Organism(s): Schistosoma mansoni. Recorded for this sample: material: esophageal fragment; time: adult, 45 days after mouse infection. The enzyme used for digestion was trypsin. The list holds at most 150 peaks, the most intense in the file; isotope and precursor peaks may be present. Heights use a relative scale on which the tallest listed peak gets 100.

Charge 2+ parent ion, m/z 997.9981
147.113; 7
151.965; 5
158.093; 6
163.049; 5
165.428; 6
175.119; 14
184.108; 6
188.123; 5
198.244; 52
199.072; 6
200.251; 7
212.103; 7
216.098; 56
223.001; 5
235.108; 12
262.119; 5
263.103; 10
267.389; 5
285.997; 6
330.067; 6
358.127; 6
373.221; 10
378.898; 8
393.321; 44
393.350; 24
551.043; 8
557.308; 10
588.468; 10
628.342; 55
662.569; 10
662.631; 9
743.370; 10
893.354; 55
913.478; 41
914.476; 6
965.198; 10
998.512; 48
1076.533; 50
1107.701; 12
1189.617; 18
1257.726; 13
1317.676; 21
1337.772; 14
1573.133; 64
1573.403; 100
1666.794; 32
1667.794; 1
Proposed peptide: TNISFDGALYGLDAPSPTR - 0.99
PTMs: none | Monoisotopic mass: 1993.9745 Da | Intensity explained: 37% | Backbone bonds with an ion: 11 of 18 | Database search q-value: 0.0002 | Measured neutral mass: 1993.982 Da | Order taken from the database: T1-N2, S4-D6, G7-A8, G11-L12, P15-S16, P17-T18
Ions assigned: 158.09: y1-NH3; 175.12: y1; 199.07: b2-NH3; 216.10: b2; 373.22: y3; 557.31: y5; 628.34: y6; 743.37: y7; 913.48: y9; 914.48: y9 isotope; 1076.53: y10; 1189.62: y11; 1317.68: y13; 1666.79: y16; 1667.79: y16 isotope